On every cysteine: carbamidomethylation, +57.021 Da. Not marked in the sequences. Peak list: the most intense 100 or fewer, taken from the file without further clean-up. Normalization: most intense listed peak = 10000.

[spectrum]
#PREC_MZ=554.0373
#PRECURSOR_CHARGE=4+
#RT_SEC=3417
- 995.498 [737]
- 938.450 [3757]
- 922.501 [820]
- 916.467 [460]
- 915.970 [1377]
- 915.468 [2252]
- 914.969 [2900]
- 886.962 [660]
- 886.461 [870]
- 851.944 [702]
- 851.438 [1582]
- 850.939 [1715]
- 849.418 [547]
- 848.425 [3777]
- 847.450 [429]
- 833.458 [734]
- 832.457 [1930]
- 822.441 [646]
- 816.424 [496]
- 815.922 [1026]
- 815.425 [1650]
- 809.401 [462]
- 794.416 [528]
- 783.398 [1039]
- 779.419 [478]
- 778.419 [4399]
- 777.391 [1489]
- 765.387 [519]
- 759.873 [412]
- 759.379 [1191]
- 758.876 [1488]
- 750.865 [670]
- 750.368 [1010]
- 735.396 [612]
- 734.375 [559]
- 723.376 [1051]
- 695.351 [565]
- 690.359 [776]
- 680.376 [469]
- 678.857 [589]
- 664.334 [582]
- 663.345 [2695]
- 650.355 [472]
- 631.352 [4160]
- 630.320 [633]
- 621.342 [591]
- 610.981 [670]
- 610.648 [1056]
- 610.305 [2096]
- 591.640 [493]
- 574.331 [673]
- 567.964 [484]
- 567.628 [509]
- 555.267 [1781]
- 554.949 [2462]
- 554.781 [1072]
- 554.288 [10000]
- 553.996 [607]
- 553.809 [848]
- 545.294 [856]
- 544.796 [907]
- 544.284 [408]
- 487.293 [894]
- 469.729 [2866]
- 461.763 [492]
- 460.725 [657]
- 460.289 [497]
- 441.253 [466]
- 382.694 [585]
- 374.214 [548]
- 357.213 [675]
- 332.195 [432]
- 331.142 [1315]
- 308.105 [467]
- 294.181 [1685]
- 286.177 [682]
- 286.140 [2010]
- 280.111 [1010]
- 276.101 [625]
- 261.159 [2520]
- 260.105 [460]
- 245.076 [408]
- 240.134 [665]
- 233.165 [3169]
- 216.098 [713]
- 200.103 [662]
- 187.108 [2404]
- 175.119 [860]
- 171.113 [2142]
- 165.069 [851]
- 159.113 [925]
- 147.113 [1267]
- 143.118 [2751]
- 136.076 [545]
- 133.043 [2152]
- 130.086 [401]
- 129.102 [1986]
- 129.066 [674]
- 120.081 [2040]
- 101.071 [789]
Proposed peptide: LGDVGAAIQEHAEKNGYSVVR (firm, 99%)
Modifications: none | Chemical formula: C95H153N29O32 | Calculated mass: 2212.1236 Da | Error: -1.6 ppm | Matched intensity: 33% | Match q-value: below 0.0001 | Protein match: Methionine aminopeptidase (map, A0AB37MCM7) | Location: 179-199 | Organism: Bacteroides intestinalis | Precursor neutral mass: 2212.120 Da
Interpreted peaks: 914.969 (y17 2+) | 143.118 (a2) | 663.345 (y6-NH3) | 915.468 (y17 2+ isotope) | 171.113 (b2) | 610.305 (y17 3+) | 286.140 (b3) | 850.939 (y15 2+) | 815.425 (y14 2+) | 851.438 (y15 2+ isotope) | 777.391 (y7-NH3) | 758.876 (y13 2+) | 915.970 (y17 2+ 2nd isotope) | 759.379 (y13 2+ isotope) | 815.922 (y14 2+ isotope) | 750.368 (y13-NH3 2+) | 886.461 (y16 2+) | 175.119 (y1) | 922.501 (y8) | 101.071 (Imm-Q) | 851.944 (y15 2+ 2nd isotope) | 286.177 (internal SVV) | 750.865 (y13-NH3 2+ isotope) | 200.103 (internal GAA) | 886.962 (y16 2+ isotope) | 630.320 (y11 2+) | 136.076 (Imm-Y) | 794.416 (y7) | 567.628 (y15 3+) | 460.289 (y4) | 816.424 (y14 2+ 2nd isotope) | 461.763 (y8 2+) | 567.964 (y15 3+ isotope) | 680.376 (y6) | 916.467 (y17 2+ 3rd isotope) | 759.873 (y13 2+ 2nd isotope)
Likely also present: AVCFGSLAQR [z=2] - 331.142 (b3) | 374.214 (y3) | 574.331 (y5) | 631.352 (y6) | 778.419 (y7) | 938.450 (y8)

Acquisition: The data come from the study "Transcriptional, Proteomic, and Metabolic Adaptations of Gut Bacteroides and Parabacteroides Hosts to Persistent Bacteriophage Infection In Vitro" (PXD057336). Protease: trypsin. Acquisition details: instrument Orbitrap Exploris 480, fragmentation HCD.